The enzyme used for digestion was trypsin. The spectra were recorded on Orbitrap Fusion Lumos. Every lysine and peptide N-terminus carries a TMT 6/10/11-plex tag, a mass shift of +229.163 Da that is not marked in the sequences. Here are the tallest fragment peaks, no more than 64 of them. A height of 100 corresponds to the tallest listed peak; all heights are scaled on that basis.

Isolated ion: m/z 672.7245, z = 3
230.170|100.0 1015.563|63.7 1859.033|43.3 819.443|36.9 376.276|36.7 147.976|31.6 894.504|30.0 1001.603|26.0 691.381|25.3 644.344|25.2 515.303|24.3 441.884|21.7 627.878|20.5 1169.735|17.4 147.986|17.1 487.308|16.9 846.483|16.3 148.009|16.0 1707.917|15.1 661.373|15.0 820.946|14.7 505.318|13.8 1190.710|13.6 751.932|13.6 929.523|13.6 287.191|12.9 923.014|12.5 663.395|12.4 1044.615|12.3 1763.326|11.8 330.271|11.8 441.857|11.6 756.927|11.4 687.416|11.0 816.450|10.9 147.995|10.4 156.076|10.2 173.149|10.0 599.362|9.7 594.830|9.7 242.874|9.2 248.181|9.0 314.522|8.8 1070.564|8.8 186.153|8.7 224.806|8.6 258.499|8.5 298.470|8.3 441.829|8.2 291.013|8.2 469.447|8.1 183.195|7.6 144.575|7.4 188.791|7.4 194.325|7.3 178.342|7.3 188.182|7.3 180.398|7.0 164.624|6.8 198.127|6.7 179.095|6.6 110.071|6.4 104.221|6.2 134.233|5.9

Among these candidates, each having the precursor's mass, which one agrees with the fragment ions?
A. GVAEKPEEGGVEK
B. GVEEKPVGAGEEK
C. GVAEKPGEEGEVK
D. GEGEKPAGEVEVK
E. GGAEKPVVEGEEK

Choose B, GVEEKPVGAGEEK.

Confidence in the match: 99%
Explained peaks: 230.170 whole tag; 287.191 b1; 376.276 y1; 487.308 a3; 505.318 y2; 515.303 b3; 599.362 b7++; 627.878 b8++; 644.344 b4; 663.395 b9++; 691.381 y4; 819.443 y6; 820.946 b12++; 1001.603 b5; 1015.563 y8